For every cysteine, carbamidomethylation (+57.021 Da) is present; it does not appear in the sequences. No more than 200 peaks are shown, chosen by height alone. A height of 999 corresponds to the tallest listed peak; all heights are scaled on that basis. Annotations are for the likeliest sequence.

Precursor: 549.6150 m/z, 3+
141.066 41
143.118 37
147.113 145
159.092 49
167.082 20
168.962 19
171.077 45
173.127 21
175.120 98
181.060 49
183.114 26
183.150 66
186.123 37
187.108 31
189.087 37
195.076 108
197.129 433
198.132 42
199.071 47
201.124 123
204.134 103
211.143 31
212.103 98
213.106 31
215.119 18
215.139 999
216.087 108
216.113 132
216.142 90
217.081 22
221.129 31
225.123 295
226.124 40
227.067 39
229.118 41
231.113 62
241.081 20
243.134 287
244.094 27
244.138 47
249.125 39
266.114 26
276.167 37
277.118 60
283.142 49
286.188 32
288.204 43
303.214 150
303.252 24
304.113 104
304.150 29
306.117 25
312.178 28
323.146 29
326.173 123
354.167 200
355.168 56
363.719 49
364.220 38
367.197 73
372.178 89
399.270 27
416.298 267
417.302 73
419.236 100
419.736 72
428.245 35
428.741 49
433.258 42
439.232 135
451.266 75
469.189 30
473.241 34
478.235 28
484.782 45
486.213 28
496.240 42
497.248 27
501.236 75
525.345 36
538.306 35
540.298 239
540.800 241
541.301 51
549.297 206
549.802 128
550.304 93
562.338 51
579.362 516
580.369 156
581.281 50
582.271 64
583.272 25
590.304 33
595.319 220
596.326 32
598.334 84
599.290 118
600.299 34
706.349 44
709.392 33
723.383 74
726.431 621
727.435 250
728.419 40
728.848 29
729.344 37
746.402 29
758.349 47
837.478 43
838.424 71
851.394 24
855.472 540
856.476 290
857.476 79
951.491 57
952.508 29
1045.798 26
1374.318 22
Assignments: 175.120 (y1), 276.167 (y2), 439.232 (y3), 538.306 (y4), 595.319 (y5), 723.383 (y6), 951.491 (y8), 323.146 (b3), 486.213 (b4), 599.290 (b5), 706.349 (y6-NH3), 306.117 (b3-NH3), 469.189 (b4-NH3), 581.281 (b5-H2O), 582.271 (b5-NH3), 583.272 (b5-NH3 isotope), 596.326 (y5 isotope), 600.299 (b5 isotope)
Putative IDs:
- QGHYLPLDQGVYTR	90%
PTMs: none
Formula: C74H111N21O22
Calculated mass: 1645.8213 Da
Error: +1.2 ppm
Intensity explained: 10%
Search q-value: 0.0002
Protein match: Long-chain fatty acid transport protein 1 (SLC27A1, Q3ZKN0)
Organism: Bos taurus
Precursor neutral mass: 1645.823 Da
Stretches of unproven order: Q1-H3, L7-D8

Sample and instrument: The sample was sourced from Bos taurus. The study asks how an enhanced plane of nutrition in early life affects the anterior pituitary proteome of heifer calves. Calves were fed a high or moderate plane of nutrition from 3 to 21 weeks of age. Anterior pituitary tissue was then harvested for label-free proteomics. Sample details: material: anterior pituitary; time: 21 weeks of age. Protease for the digest: trypsin. Instrument = Q Exactive HF; fragmentation = HCD.